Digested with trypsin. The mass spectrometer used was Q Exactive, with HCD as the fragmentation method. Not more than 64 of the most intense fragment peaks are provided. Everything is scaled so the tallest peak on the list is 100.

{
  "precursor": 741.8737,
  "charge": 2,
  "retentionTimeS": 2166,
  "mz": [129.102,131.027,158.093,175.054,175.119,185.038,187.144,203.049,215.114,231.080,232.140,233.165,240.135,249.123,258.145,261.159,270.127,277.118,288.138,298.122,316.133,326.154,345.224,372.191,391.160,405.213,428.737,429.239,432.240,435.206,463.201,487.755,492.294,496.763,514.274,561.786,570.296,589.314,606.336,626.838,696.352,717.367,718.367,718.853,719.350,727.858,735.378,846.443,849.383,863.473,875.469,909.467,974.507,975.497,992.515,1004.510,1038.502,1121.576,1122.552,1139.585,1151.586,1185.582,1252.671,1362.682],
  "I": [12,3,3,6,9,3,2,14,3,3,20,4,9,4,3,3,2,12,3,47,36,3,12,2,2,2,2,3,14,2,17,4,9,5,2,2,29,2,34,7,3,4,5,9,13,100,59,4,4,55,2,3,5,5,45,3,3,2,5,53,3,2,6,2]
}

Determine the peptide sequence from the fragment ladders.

The precursor, m/z 741.8737 with charge state 2+, has neutral mass 1481.733 Da.

Reading the y ions from the C-terminus, with water plus a proton (19.018) as the start:
y1 175.119: +156.101 = R
y2 232.140: +57.021 = G
y3 345.224: +113.084 = L/I
y4 492.294: +147.070 = F
y5 606.336: +114.042 = N
y6 735.378: +129.042 = E
y7 863.473: +128.095 = K
y8 992.515: +129.042 = E
y9 1139.585: +147.070 = F
y10 1252.671: +113.086 = L/I
Mass difference, last y ion to MH+: 230.07 = a mass that would fit D + D

Putting the steps together: [gap 230.07]LFEKENFLGR. This is not a full sequence. Leu and Ile weigh the same, so both are written L.

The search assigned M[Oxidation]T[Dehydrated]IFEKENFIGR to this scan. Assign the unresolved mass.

The gap of 230.07 is M[Oxidation]T[Dehydrated], calculated 230.073.
The whole peptide comes to 1481.734 Da, against 1481.733 measured.

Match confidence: very likely
Assignments: y1 at 175.119; y2 at 232.140; y3 at 345.224; y4 at 492.294; y5 at 606.336; y6 at 735.378; y7 at 863.473; y7(2+) at 432.240; y8 at 992.515; y8(2+) at 496.763; y9 at 1139.585; y9(2+) at 570.296; y10 at 1252.671; y10(2+) at 626.838; b2 at 231.080; y1-17 at 158.093; y2-17 at 215.114; y5-17 at 589.314; y6-18 at 717.367; y7-17 at 846.443; y8-18 at 974.507; y8-17 at 975.497; y8-18(2+) at 487.755; y9-18 at 1121.576; y9-17 at 1122.552; y9-17(2+) at 561.786; b3-18 at 326.154; int. IF-28 at 233.165; int. EK-18 at 240.135; int. FE-28 at 249.123; int. EK at 258.145; int. IF at 261.159; int. FE at 277.118; int. KEN at 372.191; int. ENF at 391.160; int. FEK at 405.213